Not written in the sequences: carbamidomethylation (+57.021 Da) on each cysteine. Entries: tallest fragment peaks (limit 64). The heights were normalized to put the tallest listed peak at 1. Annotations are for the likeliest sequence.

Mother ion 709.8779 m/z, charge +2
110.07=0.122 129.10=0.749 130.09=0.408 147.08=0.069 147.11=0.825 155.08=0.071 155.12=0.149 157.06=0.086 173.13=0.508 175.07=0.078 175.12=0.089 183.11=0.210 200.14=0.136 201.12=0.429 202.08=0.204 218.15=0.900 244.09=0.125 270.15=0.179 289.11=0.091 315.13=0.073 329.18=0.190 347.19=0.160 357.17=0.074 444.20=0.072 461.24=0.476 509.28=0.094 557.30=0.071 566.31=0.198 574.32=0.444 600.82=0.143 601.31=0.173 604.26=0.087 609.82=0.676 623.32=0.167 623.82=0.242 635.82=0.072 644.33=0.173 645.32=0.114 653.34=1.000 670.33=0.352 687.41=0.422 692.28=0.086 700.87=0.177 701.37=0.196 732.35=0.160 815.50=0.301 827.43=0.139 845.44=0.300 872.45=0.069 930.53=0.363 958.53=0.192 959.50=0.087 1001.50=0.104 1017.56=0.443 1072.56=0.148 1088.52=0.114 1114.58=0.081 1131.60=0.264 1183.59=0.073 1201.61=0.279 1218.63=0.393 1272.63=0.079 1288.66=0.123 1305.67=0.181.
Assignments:
147.11  y1 +K
218.15  y2 +A
347.19  y3 +E
461.24  y4 +N
574.32  y5 +L
687.41  y6 +L
815.50  y7 +K
930.53  y8 +D
1017.56  y9 +S
509.28  y9++
1131.60  y10 +N
566.31  y10++
1218.63  y11 +S
609.82  y11++
1305.67  y12 +S
653.34  y12++
201.12  b2 +LS
604.26  b6
732.35  b7 +K
845.44  b8 +L
958.53  b9 +L
1072.56  b10 +N
1201.61  b11 +E
601.31  b11++
129.10  y1-H2O
130.09  y1-NH3
200.14  y2-H2O
329.18  y3-H2O
1114.58  y10-NH3
600.82  y11-H2O++
644.33  y12-H2O++
183.11  b2-H2O
270.15  b3-H2O
827.43  b8-H2O
1183.59  b11-H2O
173.13  a2
700.87  precursor-H2O++
701.37  precursor-NH3++
147.08  int(SS-CO)
157.06  int(SS-H2O)
175.07  int(SS)
202.08  int(SN)
244.09  int(NE)
289.11  int(SSN)
315.13  int(NEA)
357.17  int(LNE)
Sequence: LSSNSDKLLNEAK
Reliability: very high
Cleavages seen: 12 of 12 | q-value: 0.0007 | Source protein: Laminin subunit alpha-3 (LAMA3, Q16787) | Observed mass: 1417.741 Da | Specificity: one end was not made by the enzyme | Order taken from the database: none

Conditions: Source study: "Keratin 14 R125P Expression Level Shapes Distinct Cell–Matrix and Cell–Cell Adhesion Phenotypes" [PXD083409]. Sample from Homo sapiens. The digest was prepared with trypsin. The experiment used Q Exactive HF as its mass spectrometer.